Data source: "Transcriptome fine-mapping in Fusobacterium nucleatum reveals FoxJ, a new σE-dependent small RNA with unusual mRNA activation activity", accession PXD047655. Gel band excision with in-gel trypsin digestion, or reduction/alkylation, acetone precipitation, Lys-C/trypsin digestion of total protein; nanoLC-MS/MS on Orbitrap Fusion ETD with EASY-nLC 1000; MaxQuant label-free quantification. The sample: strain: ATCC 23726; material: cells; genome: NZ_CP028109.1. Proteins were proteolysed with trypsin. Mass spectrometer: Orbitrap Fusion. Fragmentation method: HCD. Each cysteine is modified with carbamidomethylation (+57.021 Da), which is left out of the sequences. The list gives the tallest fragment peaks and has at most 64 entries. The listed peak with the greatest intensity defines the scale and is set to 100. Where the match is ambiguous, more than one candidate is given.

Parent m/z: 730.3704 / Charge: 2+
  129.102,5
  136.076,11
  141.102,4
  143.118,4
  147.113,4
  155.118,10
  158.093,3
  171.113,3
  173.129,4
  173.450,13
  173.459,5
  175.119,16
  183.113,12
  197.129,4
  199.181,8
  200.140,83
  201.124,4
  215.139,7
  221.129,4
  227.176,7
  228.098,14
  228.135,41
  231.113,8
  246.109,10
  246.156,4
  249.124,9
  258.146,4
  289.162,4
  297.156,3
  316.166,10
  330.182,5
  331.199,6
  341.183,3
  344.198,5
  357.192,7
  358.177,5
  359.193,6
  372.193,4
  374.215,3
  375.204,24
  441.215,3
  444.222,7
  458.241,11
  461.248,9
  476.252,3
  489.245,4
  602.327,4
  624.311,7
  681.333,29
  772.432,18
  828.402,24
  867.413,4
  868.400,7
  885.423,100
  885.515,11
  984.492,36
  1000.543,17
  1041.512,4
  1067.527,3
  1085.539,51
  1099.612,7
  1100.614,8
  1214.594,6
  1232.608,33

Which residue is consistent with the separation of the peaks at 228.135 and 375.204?
The gap comes to 147.069. The residue that fits is phenylalanine (F), residue mass 147.068.

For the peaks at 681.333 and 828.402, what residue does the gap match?
Observed difference: 147.069. Matching residue: phenylalanine (F). Residue mass: 147.068.

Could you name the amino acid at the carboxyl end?
The residue is arginine (R).

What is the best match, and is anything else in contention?
NLFTVGFGYSQAR
Conf.: confident

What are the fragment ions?
ion	m/z
y1	175.119
y2	246.156
y3	374.215
y4	461.248
y5	624.311
y6	681.333
y7	828.402
y8	885.423
y9	984.492
y10	1085.539
y11	1232.608
b2	228.135
b3	375.204
b4	476.252
b11	1214.594
y1-NH3	158.093
y4-NH3	444.222
y8-H2O	867.413
y8-NH3	868.400
y10-H2O	1067.527
b3-H2O	357.192
b3-NH3	358.177
b4-H2O	458.241
a2	200.140
internal TV-CO	173.129
internal TV-H2O	183.113
internal TV	201.124
internal FT-CO	221.129
internal FT-H2O	231.113
internal FT	249.124
internal TVG	258.146
Y immonium	136.076

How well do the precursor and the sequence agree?
Compared with the calculated m/z (730.3701), the error amounts to +0.5 ppm.

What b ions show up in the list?
b2, b3, b4 and b11.

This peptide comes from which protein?
Outer membrane protein (HMPREF0397_1296, D5RDL1), residues 122 to 134.